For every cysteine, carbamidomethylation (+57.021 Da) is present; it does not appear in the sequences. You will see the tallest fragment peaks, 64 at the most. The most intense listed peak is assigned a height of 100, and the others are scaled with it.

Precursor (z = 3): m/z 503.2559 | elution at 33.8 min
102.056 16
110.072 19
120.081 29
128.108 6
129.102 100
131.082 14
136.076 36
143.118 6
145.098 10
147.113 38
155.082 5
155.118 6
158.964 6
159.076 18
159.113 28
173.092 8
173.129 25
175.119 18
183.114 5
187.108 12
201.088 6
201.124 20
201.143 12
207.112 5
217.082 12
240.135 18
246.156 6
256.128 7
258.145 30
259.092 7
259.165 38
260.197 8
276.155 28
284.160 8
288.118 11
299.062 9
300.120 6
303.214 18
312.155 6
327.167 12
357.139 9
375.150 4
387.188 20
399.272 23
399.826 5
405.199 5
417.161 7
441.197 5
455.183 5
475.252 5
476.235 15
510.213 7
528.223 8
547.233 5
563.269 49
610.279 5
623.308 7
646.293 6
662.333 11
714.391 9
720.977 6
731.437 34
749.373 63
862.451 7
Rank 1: VTGSETAISVSAEEK [99%]
PTMs: none
Formula: C62H106N16O27
Monoisotopic mass: 1506.7413 Da
Precursor error: +3.0 ppm
Backbone bonds with an ion: 10 of 14
Protein match: Lipoprotein (FUT82_03745, A0A0B7H1G7)
Measured neutral mass: 1506.746 Da
Order taken from the database: V1-T2, S4-A7
Peak assignments: 129.102 is y(1)-18; 749.373 is y(7); 563.269 is y(5); 147.113 is y(1); 258.145 is b(3); 276.155 is y(2); 173.129 is a(2); 387.188 is y(3)-18; 201.124 is b(2); 240.135 is b(3)-18; 102.056 is imm. E; 476.235 is y(4); 327.167 is b(4)-18; 288.118 is internal SAE; 662.333 is y(6); 417.161 is internal SAEE; 862.451 is y(8); 183.114 is b(2)-18; 405.199 is y(3); 375.150 is internal TGSE

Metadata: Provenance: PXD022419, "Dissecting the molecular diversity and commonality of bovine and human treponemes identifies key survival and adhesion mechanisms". Conditions of this sample: material: cell pellet. Enzymatic digestion was performed using trypsin. Instrument: Q Exactive.